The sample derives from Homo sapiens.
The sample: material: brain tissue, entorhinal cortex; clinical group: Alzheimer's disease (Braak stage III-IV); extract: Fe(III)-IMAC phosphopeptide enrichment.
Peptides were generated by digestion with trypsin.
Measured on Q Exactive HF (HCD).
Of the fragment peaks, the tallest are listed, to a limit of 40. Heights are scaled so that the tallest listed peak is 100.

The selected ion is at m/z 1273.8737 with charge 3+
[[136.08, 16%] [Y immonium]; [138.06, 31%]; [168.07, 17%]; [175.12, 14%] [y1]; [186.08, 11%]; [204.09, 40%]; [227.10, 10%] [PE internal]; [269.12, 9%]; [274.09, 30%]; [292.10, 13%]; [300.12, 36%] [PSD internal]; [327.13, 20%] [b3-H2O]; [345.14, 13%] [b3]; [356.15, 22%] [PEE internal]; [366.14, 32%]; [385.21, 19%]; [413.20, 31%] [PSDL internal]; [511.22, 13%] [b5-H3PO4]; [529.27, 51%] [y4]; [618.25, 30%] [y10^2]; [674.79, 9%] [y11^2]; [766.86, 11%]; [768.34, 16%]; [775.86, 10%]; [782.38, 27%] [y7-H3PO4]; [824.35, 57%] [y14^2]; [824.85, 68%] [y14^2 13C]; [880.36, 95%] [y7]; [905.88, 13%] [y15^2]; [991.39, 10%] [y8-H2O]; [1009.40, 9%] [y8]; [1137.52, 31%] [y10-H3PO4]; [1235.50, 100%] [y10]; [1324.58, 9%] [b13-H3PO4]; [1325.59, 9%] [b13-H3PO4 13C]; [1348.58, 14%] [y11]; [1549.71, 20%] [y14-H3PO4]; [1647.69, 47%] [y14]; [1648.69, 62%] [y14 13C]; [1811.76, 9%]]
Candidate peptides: {"ESQPS(ph)PPAQEAGYSTLAQSYPSDLPEEPSS(ph)PQER": 0.55, "ESQPS(ph)PPAQEAGYSTLAQSYPSDLPEEPS(ph)SPQER": 0.10, "ESQPSPPAQEAGYS(ph)TLAQSYPSDLPEEPSS(ph)PQER": 0.05}
Positional isomers that this scan does not fully resolve.
Precursor neutral mass: 3818.599 Da